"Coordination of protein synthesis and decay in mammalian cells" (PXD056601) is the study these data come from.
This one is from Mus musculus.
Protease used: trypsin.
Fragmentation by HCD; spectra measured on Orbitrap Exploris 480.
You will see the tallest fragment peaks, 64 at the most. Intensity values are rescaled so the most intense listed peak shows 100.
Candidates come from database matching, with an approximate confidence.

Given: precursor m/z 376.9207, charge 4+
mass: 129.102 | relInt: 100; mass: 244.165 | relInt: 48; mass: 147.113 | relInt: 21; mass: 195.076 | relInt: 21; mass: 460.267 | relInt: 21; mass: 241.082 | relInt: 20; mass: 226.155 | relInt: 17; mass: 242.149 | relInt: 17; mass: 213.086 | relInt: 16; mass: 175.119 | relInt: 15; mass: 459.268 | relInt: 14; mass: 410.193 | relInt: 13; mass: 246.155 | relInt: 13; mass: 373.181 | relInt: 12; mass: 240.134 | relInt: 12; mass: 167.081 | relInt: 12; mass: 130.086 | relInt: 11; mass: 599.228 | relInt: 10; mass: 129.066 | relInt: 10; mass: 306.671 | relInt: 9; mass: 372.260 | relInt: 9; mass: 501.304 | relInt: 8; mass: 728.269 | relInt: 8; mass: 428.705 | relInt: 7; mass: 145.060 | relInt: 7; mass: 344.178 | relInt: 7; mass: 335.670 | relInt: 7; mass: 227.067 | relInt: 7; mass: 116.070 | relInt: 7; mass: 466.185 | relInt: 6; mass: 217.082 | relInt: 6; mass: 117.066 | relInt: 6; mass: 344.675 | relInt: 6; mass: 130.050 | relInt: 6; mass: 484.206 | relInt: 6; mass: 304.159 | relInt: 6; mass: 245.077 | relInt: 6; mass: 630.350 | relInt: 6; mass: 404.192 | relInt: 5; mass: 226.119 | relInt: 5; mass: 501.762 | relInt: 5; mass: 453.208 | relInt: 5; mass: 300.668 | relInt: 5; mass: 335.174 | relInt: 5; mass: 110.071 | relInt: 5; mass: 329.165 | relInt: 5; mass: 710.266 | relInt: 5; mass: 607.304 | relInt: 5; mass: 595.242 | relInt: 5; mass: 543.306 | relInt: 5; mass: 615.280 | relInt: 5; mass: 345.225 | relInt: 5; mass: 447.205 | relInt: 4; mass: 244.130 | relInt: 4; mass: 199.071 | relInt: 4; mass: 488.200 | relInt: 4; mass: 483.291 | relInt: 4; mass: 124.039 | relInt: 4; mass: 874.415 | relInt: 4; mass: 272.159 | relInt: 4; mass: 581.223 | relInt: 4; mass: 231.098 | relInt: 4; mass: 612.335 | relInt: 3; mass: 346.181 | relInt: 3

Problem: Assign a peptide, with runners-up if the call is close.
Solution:
1. EEEDKEDEEKPK - 0.99

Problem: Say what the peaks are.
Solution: 129.102 y1-18, 244.165 y2, 147.113 y1, 241.082 b2-18, 226.155 y2-18, 242.149 y4-18^2, 373.181 y9^3, 130.086 y1-17, 306.671 y5-18^2, 372.260 y3, 501.304 y4, 428.705 y7-18^2, 630.350 y5, 501.762 y8^2, 615.280 y10-17^2, 488.200 int. DKED, 483.291 y4-18, 874.415 y7, 231.098 a2, 612.335 y5-18

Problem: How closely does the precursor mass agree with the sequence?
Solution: Error in ppm: -2.6 (calculated m/z 376.9217).

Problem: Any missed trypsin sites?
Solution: Count: 1. Location: after K5.

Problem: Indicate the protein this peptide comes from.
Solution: Heat shock protein HSP 90-beta (Hsp90ab1, P11499), residues 238 to 249.

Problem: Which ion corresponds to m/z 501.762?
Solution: m/z 501.762 = y8^2; the last 8 residues (KEDEEKPK), charge 2+.